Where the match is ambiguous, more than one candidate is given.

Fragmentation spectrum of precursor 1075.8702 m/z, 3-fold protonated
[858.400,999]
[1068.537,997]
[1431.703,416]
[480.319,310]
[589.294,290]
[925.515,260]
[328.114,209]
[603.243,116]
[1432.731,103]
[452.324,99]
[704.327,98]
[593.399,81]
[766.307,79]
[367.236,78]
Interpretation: LGIPVIGILDTNADPDDFQYPIPGN[+0.9840]DDAIR
Chance of being right: 0.60
Observed mass: 3224.589 Da
What each peak is: 858.400 y8 | 1068.537 y10 | 480.319 b5 | 589.294 y5 | 328.114 DPD internal | 603.243 PDDFQ internal | 452.324 a5 | 704.327 y6 | 593.399 b6 | 766.307 PDDFQY internal | 367.236 GIPV internal

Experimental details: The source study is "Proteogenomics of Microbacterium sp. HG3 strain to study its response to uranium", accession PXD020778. The sample was prepared from Microbacterium sp. The sample: strain: HG3. Proteins were subjected to digestion with trypsin. The spectra were recorded on Q Exactive HF.